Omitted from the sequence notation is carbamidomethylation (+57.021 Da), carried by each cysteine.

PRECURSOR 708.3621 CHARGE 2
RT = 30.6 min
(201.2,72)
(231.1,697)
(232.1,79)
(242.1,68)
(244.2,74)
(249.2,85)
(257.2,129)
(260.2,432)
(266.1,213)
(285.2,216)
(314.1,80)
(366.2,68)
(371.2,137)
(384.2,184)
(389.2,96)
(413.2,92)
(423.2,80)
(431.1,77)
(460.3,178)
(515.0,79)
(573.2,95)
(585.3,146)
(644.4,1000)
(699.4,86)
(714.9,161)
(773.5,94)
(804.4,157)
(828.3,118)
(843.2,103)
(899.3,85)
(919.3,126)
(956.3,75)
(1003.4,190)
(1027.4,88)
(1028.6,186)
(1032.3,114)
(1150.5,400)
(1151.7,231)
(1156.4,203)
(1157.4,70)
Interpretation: KHFDDEALAELK
Match probability: 99%
Share of listed intensity explained: 57%; Bonds covered: 8 of 11; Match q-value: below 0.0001; Precursor neutral mass: 1414.710 Da; Order not fixed by the main ion series: K1-H2, L11-K12
Fragment matches:
* 242.1 = y(2)-H2O+
* 249.2 = b(2)-NH3+
* 260.2 = y(2)+
* 266.1 = b(2)+
* 371.2 = y(3)-H2O+
* 389.2 = y(3)+
* 413.2 = b(3)+
* 460.3 = y(4)+
* 573.2 = y(5)+
* 644.4 = y(6)+
* 699.4 = precursor-H2O++
* 773.5 = y(7)+
* 843.2 = b(7)+
* 956.3 = b(8)+
* 1003.4 = y(9)+
* 1027.4 = b(9)+
* 1150.5 = y(10)+
* 1151.7 = y(10)+ 13C
* 1156.4 = b(10)+
* 1157.4 = b(10)+ 13C

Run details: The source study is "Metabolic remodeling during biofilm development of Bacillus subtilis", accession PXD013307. The specimen is from Bacillus subtilis subsp. subtilis NCIB 3610 = ATCC 6051 = DSM 10. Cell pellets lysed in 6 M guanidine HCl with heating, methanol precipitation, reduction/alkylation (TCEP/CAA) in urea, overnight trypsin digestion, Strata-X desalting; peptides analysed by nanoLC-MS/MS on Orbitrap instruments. Experimental condition: strain: NCIB 3610; material: pellicle biofilm cells; time: 32 h. Proteins were cut into peptides with trypsin. Acquired with HCD fragmentation. Fragment m/z values are accurate only to about 0.5.